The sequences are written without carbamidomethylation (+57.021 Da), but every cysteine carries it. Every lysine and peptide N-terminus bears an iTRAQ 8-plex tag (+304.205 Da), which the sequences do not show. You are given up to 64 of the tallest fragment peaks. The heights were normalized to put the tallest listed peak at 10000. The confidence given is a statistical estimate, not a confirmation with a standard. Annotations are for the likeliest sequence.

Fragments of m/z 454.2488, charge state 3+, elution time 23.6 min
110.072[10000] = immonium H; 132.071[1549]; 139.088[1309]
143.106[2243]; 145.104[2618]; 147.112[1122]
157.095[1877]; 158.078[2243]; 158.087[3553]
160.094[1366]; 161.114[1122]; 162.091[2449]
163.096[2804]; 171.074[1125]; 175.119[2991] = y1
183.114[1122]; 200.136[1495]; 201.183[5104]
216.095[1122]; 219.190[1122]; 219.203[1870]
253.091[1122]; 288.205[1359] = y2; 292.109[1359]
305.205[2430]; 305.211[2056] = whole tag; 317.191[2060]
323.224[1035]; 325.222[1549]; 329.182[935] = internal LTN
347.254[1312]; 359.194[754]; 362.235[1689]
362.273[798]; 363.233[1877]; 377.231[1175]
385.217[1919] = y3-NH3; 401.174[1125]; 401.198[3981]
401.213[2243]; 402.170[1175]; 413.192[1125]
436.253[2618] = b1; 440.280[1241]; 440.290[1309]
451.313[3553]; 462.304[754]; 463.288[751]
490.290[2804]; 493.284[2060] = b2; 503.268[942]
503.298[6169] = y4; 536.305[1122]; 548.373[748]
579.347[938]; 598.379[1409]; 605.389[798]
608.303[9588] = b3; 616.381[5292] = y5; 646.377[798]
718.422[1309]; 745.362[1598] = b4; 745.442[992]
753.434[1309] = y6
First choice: MGDHLTNLR (confidence 99%)
PTMs: only the fixed ones | Elemental formula: C50[13C]7H97N18[15N]O17S | Calculated monoisotopic mass: 1359.7236 Da | Precursor mass error: +0.7 ppm | Matched intensity: 36% | Cleavages seen: 7 of 8 | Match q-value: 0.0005 | Neutral mass: 1359.725 Da

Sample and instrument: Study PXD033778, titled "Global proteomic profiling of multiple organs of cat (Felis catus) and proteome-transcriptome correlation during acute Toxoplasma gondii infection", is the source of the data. Source organism: Felis catus. Sample conditions: time: 7 days post-infection. Digestion protease: trypsin. Spectra were acquired on TripleTOF 5600.